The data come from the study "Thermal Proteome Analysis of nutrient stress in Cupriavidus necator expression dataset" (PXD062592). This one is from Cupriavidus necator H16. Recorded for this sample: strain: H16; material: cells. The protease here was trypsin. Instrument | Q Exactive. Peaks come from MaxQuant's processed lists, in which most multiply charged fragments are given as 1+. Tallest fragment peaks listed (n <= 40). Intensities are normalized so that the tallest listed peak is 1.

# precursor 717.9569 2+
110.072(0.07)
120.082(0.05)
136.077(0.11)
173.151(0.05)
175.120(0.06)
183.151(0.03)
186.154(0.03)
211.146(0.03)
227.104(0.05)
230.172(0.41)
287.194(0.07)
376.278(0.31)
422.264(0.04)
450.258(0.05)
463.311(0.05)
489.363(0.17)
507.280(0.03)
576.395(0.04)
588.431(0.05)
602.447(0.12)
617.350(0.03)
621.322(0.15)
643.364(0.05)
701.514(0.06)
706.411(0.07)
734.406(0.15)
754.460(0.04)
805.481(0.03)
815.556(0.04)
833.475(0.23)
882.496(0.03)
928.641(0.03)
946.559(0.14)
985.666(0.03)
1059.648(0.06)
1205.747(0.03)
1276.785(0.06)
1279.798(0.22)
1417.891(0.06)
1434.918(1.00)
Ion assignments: {"immonium Y": 136.077, "intact tag": 230.172, "b1": 287.194, "y1": 376.278, "a2": 422.264, "b2": 450.258, "y2": 489.363, "b3": 507.280, "y3": 602.447, "b4": 621.322, "y4": 701.514, "a5": 706.411, "b5": 734.406, "a6": 805.481, "b6": 833.475, "y6": 928.641, "b7": 946.559, "y7": 985.666, "b8": 1059.648, "parent": 1434.918}
Assignment: [+229.1629]-GYGNLVIIK[+229.1629]
P(correct): 95%
Lower-ranked matches: [+229.1629]-GYGNIVILK[+229.1629] - 5%
Chemical formula: C62[13C]8H117N13[15N]2O16
Calculated monoisotopic mass: 1433.9012 Da
Bonds covered: 8 of 8
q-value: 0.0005
Neutral mass: 1433.899 Da
Stretches of unproven order: none